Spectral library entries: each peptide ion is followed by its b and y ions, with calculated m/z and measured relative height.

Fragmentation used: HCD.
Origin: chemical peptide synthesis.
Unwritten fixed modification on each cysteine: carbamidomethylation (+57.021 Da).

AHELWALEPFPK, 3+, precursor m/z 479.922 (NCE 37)
147.11;27 y1
209.10;24 b2
244.17;100 y2
338.15;47 b3
391.23;12 y3
451.23;22 b4
488.29;40 y4
637.31;11 b5
708.35;33 b6
730.41;8 y6

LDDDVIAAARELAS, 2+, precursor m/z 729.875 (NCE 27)
106.05;2 y1
177.09;9 y2
229.12;13 b2
290.17;1 y3
344.15;10 b3
419.21;1 y4
459.17;37 b4
520.77;3 b10²⁺
558.24;49 b5
575.31;13 y5
585.29;21 b11²⁺
641.84;6 b12²⁺
646.35;30 y6
671.32;13 b6
677.35;3 b13²⁺
717.39;49 y7
742.36;6 b7
788.43;100 y8
813.40;4 b8
901.51;91 y9
1000.58;10 y10
1040.54;4 b10
1115.61;4 y11
1169.58;14 b11
1230.63;8 y12
1282.66;10 b12
1345.66;3 y13
1353.70;1 b13

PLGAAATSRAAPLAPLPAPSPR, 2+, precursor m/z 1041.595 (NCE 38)
175.12;22 y1
211.14;48 b2
268.17;66 b3
272.17;42 y2
339.20;58 b4
410.24;44 b5
456.26;41 y4
481.28;27 b6
484.27;9 b11²⁺
527.29;5 y5
532.80;15 b12²⁺
582.32;9 b7
589.34;12 b13²⁺
624.35;68 y6
624.86;19 b14²⁺
673.38;12 b15²⁺
707.42;9 y14²⁺
750.94;6 y15²⁺
801.46;10 y16²⁺
825.46;30 b9
834.48;60 y8
836.98;10 y17²⁺
896.49;9 b10
905.52;25 y9
936.53;5 y20²⁺
967.53;31 b11
993.07;6 y21²⁺
1018.60;11 y10
1115.66;100 y11
1177.67;18 b13
1186.69;48 y12
1248.71;42 b14
1257.73;50 y13
1458.84;40 b16
1626.93;16 b18

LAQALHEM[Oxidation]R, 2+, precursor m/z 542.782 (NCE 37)
175.12;31 y1
185.13;69 b2
294.63;35 y4²⁺
313.19;95 b3
322.15;43 y2
351.17;16 y5²⁺
384.22;45 b4
386.69;17 y6²⁺
450.72;16 y7²⁺
451.20;38 y3
486.24;51 y8²⁺
497.31;5 b5
588.26;100 y4
634.37;9 b6
701.34;63 y5
763.41;8 b7
772.38;75 y6
900.44;26 y7
971.47;12 y8

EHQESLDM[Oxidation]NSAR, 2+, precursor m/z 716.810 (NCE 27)
175.12;22 y1
267.11;100 b2
333.19;9 y3
395.17;42 b3
447.23;7 y4
524.21;18 b4
583.76;11 y10²⁺
594.24;6 b10²⁺
652.29;43 y11²⁺
709.29;19 y6
822.38;10 y7
839.35;9 b7
909.41;48 y8
1038.45;50 y9
1166.51;65 y10

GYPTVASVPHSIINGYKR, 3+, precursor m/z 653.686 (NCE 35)
175.12;84 y1
221.09;19 b2
318.14;4 b3
466.28;8 y3
523.30;100 y4
544.30;12 y9²⁺
592.83;60 y10²⁺
637.34;9 y5
721.40;20 y13²⁺
750.43;11 y6
770.93;14 y14²⁺
821.46;14 y15²⁺
863.51;5 y7
869.98;10 y16²⁺
950.54;28 y8
951.52;93 y17²⁺
1087.60;5 y9
1184.65;42 y10

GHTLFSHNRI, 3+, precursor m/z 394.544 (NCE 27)
132.10;1 y1
195.09;100 b2
270.16;40 y4²⁺
288.20;6 y2
296.14;21 b3
313.67;24 y5²⁺
387.21;40 y6²⁺
402.25;70 y3
409.22;13 b4
443.75;19 y7²⁺
494.27;33 y8²⁺
525.77;3 b9²⁺
539.30;49 y4
556.29;8 b5
626.34;62 y5
643.32;6 b6
773.41;67 y6
886.49;2 y7